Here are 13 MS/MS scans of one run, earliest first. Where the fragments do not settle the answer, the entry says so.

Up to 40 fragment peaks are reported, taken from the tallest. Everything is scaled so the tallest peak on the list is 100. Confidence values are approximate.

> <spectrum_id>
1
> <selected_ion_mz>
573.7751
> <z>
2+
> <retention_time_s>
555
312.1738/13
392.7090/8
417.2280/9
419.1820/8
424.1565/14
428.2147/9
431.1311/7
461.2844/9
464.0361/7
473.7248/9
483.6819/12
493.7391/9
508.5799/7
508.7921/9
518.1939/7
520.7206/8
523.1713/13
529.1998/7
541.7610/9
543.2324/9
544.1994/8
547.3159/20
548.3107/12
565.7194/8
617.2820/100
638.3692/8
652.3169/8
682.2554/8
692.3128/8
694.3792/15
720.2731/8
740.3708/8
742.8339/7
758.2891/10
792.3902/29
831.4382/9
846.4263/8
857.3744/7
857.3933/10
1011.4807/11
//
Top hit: AEDHFSTAIR
Match confidence: good
Competing matches: n/a
Error: -9.5 ppm
Interpreted peaks: 547.3159 = y5; 694.3792 = y6; 831.4382 = y7

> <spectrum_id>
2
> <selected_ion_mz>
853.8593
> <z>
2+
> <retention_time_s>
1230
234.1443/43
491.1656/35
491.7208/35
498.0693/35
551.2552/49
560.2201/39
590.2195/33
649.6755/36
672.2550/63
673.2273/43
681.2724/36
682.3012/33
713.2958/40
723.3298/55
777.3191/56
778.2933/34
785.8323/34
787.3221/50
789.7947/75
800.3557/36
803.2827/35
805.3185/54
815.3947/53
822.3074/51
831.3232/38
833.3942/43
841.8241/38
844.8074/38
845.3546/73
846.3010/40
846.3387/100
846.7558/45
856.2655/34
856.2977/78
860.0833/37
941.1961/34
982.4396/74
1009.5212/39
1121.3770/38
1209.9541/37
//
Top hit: HSAGELQQMMAEC(cam)SK
Match confidence: tentative
Competing matches: n/a
Interpreted peaks: 982.4396 = b9; 845.3546 = parent-NH3²⁺; 723.3298 = b7; 234.1443 = y2; 833.3942 = b8-H2O; 491.7208 = b9²⁺

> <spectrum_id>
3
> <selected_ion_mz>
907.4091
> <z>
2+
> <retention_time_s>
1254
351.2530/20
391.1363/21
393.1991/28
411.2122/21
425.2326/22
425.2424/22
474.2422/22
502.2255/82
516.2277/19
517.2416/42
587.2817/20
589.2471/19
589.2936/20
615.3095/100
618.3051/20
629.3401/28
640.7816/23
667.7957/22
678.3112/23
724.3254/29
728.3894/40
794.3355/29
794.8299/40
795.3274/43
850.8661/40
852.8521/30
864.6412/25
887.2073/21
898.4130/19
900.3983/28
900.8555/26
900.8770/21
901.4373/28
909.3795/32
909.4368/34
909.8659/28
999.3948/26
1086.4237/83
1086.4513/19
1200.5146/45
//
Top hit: ILC(cam)EVLSC(cam)DHNGGSPR
Match confidence: good
Competing matches: n/a
Error: -11.6 ppm
Interpreted peaks: 615.3095 = b5; 1086.4237 = y10; 502.2255 = int(LC(cam)EV); 728.3894 = b6; 850.8661 = y15²⁺; 999.3948 = y9; 640.7816 = y12-H2O²⁺; 587.2817 = y6

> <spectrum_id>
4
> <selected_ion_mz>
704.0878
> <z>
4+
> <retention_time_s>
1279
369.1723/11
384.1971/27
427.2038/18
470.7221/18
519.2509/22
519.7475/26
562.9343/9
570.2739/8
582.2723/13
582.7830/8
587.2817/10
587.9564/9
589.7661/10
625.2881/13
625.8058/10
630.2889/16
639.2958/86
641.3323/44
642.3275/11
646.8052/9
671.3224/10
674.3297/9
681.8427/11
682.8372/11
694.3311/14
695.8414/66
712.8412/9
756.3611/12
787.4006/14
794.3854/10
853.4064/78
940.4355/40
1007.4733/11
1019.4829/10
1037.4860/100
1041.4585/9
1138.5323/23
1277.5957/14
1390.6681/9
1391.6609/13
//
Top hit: VHFTATHPANSNIPSTTPSPDSELHR
Match confidence: good
Competing matches: n/a
Error: -10.9 ppm
Interpreted peaks: 1037.4860 = y9; 639.2958 = b12²⁺; 853.4064 = y7; 695.8414 = b13²⁺; 641.3323 = y5; 940.4355 = y8; 384.1971 = b3; 519.7475 = y9²⁺ isotope; 1138.5323 = y10; 519.2509 = y9²⁺; 427.2038 = y7²⁺; 470.7221 = y8²⁺; 630.2889 = b12-H2O²⁺; 1277.5957 = b12; 1391.6609 = b13 isotope; 582.2723 = b11²⁺; 756.3611 = y6; 794.3854 = b7; 1019.4829 = y9-H2O; 1390.6681 = b13

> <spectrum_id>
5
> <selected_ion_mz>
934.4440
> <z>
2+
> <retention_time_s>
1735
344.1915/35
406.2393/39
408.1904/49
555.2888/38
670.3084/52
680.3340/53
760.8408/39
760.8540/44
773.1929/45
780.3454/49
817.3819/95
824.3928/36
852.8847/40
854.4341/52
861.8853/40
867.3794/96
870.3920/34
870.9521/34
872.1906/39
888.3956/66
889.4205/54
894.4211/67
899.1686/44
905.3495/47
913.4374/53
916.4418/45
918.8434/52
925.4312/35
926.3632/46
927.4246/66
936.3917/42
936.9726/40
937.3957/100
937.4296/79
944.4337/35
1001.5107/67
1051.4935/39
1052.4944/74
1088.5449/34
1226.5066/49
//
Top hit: YALGFQHALSPSTSTC(cam)K
Match confidence: good
Competing matches: n/a
Error: -10.7 ppm
Interpreted peaks: 867.3794 = y8; 817.3819 = b7; 1001.5107 = b9; 680.3340 = b6; 408.1904 = y3; 780.3454 = y7; 760.8540 = y14²⁺; 852.8847 = b16-NH3²⁺; 1051.4935 = y10; 925.4312 = parent-H2O²⁺; 1088.5449 = b10

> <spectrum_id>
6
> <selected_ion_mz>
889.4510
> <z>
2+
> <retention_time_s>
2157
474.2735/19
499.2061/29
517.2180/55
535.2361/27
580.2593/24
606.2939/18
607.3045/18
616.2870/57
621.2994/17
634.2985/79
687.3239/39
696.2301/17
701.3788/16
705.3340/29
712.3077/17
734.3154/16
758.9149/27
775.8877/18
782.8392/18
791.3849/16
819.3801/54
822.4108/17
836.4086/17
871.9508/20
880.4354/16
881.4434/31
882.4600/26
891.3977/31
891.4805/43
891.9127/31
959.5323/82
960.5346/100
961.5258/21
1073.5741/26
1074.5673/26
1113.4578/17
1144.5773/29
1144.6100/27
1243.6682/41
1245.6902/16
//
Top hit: SSSTTAVANPTLSSLDVK
Match confidence: good
Competing matches: n/a
Error: -13.0 ppm
Interpreted peaks: 960.5346 = y9 isotope; 959.5323 = y9; 634.2985 = b7; 616.2870 = b7-H2O; 517.2180 = b6-H2O; 819.3801 = b9; 1243.6682 = y12; 687.3239 = b8-H2O; 705.3340 = b8; 535.2361 = b6; 1144.6100 = y11; 758.9149 = y15²⁺; 1073.5741 = y10; 791.3849 = a9

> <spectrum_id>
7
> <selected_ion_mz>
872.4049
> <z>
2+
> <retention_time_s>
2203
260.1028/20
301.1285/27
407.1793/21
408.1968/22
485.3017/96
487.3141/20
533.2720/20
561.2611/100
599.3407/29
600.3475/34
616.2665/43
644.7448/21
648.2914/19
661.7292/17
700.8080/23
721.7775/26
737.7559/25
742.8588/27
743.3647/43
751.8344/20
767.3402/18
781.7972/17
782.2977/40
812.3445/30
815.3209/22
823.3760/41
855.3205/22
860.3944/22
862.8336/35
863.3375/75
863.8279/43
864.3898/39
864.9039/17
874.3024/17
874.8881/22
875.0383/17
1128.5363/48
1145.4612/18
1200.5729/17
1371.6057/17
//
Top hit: VC(cam)IGDAEDDGLNPIQK
Match confidence: good
Competing matches: n/a
Error: -11.0 ppm
Interpreted peaks: 485.3017 = y4; 1128.5363 = y10; 743.3647 = y14²⁺ isotope; 616.2665 = b6; 599.3407 = y5; 742.8588 = y14²⁺; 260.1028 = b2; 1145.4612 = b11

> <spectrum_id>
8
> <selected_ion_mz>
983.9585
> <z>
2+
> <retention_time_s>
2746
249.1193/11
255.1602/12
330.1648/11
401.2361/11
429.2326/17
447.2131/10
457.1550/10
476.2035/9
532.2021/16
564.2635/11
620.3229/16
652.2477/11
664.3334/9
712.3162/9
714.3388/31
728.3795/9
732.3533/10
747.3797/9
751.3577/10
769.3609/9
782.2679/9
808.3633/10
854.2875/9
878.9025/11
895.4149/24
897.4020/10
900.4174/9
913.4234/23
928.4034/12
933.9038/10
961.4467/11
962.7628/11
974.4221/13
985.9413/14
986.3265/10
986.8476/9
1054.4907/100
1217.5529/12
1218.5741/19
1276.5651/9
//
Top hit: TEVVFSSYPGFSTSETTK
Match confidence: good
Competing matches: n/a
Error: -9.3 ppm
Interpreted peaks: 1054.4907 = y10; 895.4149 = b8-H2O; 913.4234 = b8; 429.2326 = b4; 1217.5529 = y11; 330.1648 = b3; 401.2361 = a4; 732.3533 = b7-H2O; 900.4174 = y8

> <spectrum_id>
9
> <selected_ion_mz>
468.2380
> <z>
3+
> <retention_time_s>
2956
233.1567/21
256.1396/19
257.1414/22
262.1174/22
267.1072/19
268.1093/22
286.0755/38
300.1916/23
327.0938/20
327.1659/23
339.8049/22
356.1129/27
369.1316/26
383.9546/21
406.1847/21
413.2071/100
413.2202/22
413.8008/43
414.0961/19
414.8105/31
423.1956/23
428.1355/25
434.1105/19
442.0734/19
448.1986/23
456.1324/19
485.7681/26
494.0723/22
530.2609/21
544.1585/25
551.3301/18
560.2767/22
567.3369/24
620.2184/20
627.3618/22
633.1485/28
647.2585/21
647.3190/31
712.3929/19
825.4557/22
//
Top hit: MPWYLSVIHEK
Match confidence: tentative
Competing matches: n/a
Interpreted peaks: 485.7681 = y8-H2O²⁺; 413.2202 = y3; 712.3929 = y6

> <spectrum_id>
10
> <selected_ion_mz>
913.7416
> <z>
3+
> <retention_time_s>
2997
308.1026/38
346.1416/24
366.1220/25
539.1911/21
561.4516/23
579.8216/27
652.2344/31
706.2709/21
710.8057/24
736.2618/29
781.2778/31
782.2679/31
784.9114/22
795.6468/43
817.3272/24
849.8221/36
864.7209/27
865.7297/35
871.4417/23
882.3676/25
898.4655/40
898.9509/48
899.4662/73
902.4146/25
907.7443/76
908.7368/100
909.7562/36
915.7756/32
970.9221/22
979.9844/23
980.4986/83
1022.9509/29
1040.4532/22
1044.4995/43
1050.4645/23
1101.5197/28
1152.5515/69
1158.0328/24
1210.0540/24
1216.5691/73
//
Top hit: FC(cam)ETNEYGGNSLSKPC(cam)IFPSIYR
Match confidence: tentative
Competing matches: n/a
Interpreted peaks: 907.7443 = parent-H2O³⁺; 1216.5691 = y21²⁺; 1044.4995 = y18²⁺; 898.4655 = y16²⁺; 308.1026 = b2; 781.2778 = b6; 652.2344 = b5; 1101.5197 = y19²⁺; 864.7209 = y22³⁺; 979.9844 = y17²⁺; 970.9221 = b17-NH3²⁺

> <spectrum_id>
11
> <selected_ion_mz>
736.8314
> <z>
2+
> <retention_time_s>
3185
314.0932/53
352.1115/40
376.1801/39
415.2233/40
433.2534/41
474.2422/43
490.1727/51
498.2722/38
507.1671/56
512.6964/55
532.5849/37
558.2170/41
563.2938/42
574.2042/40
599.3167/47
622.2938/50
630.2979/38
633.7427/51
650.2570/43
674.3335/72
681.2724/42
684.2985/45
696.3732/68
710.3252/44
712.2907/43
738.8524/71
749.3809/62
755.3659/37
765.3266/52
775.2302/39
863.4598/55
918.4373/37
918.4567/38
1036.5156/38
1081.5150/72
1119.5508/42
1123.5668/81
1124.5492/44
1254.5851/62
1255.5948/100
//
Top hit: SMMSSSIWESLSK
Match confidence: good
Competing matches: n/a
Error: -13.9 ppm
Interpreted peaks: 749.3809 = y6; 1254.5851 = y11; 684.2985 = y12-H2O²⁺; 563.2938 = y5; 1036.5156 = y9

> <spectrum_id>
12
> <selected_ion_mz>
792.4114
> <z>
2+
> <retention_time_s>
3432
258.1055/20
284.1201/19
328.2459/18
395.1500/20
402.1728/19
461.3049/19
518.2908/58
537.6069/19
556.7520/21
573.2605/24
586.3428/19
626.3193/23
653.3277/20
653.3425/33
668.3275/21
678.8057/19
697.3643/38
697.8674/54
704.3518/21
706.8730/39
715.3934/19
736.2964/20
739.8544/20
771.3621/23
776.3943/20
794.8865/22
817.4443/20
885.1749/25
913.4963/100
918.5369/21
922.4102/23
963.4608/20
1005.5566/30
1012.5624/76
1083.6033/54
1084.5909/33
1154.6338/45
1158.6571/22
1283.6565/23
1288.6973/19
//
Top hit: TAQEAAVFLTLYEK
Match confidence: good
Competing matches: n/a
Error: -10.1 ppm
Interpreted peaks: 913.4963 = y7; 1012.5624 = y8; 1083.6033 = y9; 697.8674 = y12-H2O²⁺ isotope; 1154.6338 = y10; 697.3643 = y12-H2O²⁺; 653.3425 = y5; 284.1201 = b3-NH3

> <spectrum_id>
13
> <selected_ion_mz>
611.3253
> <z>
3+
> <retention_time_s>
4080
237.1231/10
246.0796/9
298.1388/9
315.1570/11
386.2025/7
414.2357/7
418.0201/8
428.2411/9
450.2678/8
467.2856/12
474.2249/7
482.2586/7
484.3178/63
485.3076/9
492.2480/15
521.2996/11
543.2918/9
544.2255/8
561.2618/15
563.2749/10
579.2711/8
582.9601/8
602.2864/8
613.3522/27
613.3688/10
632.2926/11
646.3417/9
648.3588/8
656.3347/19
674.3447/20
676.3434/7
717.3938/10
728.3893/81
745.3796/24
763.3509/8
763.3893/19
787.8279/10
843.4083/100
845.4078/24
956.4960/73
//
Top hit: TYINSLAILDDEPVIR
Match confidence: firm
Competing matches: n/a
Error: -10.2 ppm
Interpreted peaks: 843.4083 = y7; 728.3893 = y6; 956.4960 = y8; 484.3178 = y4; 745.3796 = b7-H2O; 674.3447 = b6-H2O; 763.3893 = b7; 561.2618 = b5-H2O; 492.2480 = b4; 467.2856 = y4-NH3; 237.1231 = a2; 613.3688 = y5; 579.2711 = b5; 386.2025 = int(NSLA); 474.2249 = b4-H2O

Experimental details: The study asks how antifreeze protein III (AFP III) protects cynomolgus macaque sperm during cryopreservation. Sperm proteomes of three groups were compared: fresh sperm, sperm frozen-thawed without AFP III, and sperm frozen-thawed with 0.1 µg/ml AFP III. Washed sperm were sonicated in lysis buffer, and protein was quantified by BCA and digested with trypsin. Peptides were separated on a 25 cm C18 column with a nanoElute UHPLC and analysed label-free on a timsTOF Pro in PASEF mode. Recorded for this sample: organism: Macaca fascicularis; material: sperm. The protein sample was treated with trypsin for digestion. Recorded on timsTOF Pro.